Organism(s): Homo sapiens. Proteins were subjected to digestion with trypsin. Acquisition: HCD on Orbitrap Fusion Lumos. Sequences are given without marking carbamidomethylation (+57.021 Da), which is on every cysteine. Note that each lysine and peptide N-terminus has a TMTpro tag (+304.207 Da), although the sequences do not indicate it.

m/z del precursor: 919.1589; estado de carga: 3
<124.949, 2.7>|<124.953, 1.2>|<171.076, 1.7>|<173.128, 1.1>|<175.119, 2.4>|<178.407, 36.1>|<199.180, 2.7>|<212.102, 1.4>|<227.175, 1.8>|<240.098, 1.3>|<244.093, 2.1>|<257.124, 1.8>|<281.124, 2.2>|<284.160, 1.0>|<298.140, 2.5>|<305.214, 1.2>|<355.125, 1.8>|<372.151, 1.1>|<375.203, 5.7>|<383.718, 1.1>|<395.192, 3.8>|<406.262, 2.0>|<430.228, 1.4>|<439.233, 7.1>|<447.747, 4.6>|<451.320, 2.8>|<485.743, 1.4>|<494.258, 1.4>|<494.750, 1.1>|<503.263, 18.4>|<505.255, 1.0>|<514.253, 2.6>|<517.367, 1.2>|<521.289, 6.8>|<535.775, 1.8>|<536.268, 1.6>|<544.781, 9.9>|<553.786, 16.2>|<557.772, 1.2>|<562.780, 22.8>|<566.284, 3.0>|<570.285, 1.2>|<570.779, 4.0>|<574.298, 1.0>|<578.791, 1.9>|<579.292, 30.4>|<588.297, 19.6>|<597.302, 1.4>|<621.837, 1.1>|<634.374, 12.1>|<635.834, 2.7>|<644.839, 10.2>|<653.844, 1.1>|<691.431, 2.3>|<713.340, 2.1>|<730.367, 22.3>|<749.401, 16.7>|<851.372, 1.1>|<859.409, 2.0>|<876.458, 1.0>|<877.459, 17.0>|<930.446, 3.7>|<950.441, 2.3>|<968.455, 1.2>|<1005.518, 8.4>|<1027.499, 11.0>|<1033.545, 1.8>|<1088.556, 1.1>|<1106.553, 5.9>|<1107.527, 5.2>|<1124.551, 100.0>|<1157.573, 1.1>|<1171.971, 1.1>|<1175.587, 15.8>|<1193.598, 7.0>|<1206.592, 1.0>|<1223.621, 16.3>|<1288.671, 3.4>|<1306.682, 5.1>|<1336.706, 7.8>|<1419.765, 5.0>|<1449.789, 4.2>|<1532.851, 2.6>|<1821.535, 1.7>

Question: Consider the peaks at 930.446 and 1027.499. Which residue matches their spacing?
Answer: The gap comes to 97.053. The residue that fits is proline (P), residue mass 97.053.

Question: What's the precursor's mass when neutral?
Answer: 2754.455 Da, which is the difference m/z − 1.00728 multiplied by 3.

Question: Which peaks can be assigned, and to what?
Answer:
1124.551: y(11)
562.780: y(11)++
730.367: y(7)
877.459: b(5)
749.401: b(4)
1223.621: y(12)
634.374: b(3)
1027.499: y(10)
1005.518: b(6)
1336.706: y(13)
1193.598: b(8)
521.289: b(2)
1107.527: y(11)-NH3
1306.682: b(9)
1419.765: b(10)
1449.789: y(14)
395.192: internal PPAE
930.446: y(9)
1288.671: b(9)-H2O
199.180: internal IL-CO
1532.851: b(11)
514.253: y(10)++
298.140: internal PAE
175.119: y(1)
713.340: y(7)-NH3
244.093: internal DQ
406.262: b(1)
859.409: y(8)
257.124: internal QQ
227.175: internal IL
430.228: internal QTSI
305.214: intact tag
372.151: internal DQQ
1088.556: b(7)-H2O
505.255: y(4)
1206.592: y(12)-NH3

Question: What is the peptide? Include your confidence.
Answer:
  TDLDQQTSILIVPPAEPGACAVR, 0.99

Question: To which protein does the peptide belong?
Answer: Rab proteins geranylgeranyltransferase component A 2 (CHML, P26374), residues 468 to 490.

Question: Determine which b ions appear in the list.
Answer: b1, b2, b3, b4, b5, b6, b8, b9, b10 and b11.

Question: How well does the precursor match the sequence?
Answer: By calculation the m/z is 919.1588, which means an error of +0.1 ppm.

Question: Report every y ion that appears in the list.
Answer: y1, y4, y7, y8, y9, y10, y11, y12, y13 and y14.